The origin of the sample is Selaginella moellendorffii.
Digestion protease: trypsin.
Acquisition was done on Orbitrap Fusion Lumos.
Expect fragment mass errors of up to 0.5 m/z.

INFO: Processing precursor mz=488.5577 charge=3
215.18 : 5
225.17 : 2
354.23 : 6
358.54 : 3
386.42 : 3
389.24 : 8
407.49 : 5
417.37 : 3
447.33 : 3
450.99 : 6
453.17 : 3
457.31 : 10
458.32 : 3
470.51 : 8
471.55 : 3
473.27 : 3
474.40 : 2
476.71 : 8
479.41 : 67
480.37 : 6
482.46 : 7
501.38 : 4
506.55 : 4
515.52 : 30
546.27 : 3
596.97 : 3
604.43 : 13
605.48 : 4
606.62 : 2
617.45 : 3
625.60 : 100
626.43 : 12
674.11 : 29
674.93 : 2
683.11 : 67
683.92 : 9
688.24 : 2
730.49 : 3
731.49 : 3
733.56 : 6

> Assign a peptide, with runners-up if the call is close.
1. VDGYEEMLTHNR (confidence 99%)

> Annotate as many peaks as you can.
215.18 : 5 b2
225.17 : 2 unknown
354.23 : 6 unknown
358.54 : 3 unknown
386.42 : 3 y6++
389.24 : 8 unknown
407.49 : 5 unknown
417.37 : 3 unknown
447.33 : 3 unknown
450.99 : 6 unknown
453.17 : 3 unknown
457.31 : 10 unknown
458.32 : 3 unknown
470.51 : 8 unknown
471.55 : 3 unknown
473.27 : 3 unknown
474.40 : 2 unknown
476.71 : 8 unknown
479.41 : 67 unknown
480.37 : 6 unknown
482.46 : 7 unknown
501.38 : 4 unknown
506.55 : 4 unknown
515.52 : 30 y8++
546.27 : 3 b5-H2O
596.97 : 3 y9++
604.43 : 13 unknown
605.48 : 4 unknown
606.62 : 2 unknown
617.45 : 3 unknown
625.60 : 100 y10++
626.43 : 12 unknown
674.11 : 29 y11-H2O++ or y11-NH3++
674.93 : 2 unknown
683.11 : 67 y11++
683.92 : 9 unknown
688.24 : 2 unknown
730.49 : 3 unknown
731.49 : 3 unknown
733.56 : 6 unknown

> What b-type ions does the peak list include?
b2.